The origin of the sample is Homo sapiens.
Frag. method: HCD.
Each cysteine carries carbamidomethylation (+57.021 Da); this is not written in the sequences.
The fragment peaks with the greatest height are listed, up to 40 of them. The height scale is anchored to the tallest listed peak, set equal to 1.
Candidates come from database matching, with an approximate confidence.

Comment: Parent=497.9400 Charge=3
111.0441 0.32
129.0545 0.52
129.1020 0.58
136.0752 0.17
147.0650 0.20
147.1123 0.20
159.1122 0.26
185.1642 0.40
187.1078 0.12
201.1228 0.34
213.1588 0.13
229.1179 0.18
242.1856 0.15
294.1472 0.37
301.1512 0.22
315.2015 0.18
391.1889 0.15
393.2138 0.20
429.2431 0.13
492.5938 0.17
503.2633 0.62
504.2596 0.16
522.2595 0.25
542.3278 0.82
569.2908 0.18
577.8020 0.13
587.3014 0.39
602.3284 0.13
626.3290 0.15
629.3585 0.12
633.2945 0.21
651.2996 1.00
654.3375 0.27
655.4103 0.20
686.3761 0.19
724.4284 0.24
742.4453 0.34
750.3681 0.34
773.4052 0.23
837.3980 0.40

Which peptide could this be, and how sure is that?
LKKGDLSVEEVM[Oxidation]K
Probability correct: 99%
Also possible: none found

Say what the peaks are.
y1-18 at 129.10, y1 at 147.11, internal-SV-28 at 159.11, internal-SV at 187.11, internal-LS at 201.12, internal-DL at 229.12, b2 at 242.19, y2 at 294.15, internal-KGD at 301.15, y3 at 393.21, internal-KKGD at 429.24, y4 at 522.26, b5 at 542.33, y5-64 at 587.30, y5-18 at 633.29, y5 at 651.30, b6 at 655.41, b7-18 at 724.43, b7 at 742.45, y6 at 750.37, y7-64 at 773.41, y7 at 837.40

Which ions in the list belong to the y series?
y1, y2, y3, y4, y5, y6 and y7.

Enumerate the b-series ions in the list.
b2, b5, b6 and b7.

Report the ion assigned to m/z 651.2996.
The peak at m/z 651.2996 comes from y5, that is, the last 5 residues (EEVMK), charge 1+.

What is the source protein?
Uncharacterized protein KIAA1143 (KIAA1143, Q96AT1), residues 62 to 74.